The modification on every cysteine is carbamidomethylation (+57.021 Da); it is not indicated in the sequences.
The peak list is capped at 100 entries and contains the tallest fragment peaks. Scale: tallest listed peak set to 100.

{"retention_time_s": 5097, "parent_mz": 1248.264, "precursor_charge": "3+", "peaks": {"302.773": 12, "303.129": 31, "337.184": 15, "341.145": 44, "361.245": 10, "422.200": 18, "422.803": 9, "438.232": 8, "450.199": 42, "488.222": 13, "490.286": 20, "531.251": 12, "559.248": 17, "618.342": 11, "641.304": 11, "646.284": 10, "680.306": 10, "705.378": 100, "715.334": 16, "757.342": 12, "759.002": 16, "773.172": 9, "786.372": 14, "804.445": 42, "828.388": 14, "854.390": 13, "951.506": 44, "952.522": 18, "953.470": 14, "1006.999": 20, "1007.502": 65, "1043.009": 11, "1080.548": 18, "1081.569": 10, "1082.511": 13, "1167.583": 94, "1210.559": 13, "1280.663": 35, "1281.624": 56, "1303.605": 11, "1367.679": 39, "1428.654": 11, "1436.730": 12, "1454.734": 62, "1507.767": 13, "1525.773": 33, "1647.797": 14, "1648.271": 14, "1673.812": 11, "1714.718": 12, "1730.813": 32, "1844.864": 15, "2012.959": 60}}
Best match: STNFPPAATSGGSGAVEQAPAGDFASSLSEFVSQELTK
ID confidence: firm
Elemental formula: C162H248N42O60; Monoisotopic mass: 3741.7646 Da; Explained intensity: 69%; Taxon: Drosophila melanogaster; Precursor neutral mass: 3741.770 Da
Fragment matches: 303.13: b3, 337.18: internal PPAA, 341.15: internal PAGD, 361.25: y3, 422.20: a4, 438.23: internal PPAAT, 450.20: b4, 490.29: y4, 559.25: internal PAGDFA, 618.34: y5, 705.38: y6, 715.33: b7, 786.37: b8, 804.45: y7, 951.51: y8, 1007.00: y19++, 1080.55: y9, 1167.58: y10, 1280.66: y11, 1303.61: b15, 1367.68: y12, 1428.65: y29++, 1436.73: y13-H2O, 1454.73: y13, 1507.77: y14-H2O, 1525.77: y14, 1730.81: b19, 1844.86: y17, 2012.96: y19

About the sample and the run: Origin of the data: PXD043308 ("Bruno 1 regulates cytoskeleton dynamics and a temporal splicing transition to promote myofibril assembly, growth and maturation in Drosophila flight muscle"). The sample was sourced from Drosophila melanogaster. Experimental condition: material: flight muscle. The protease here was trypsin. The spectra come from Q Exactive HF, and fragmentation was by HCD.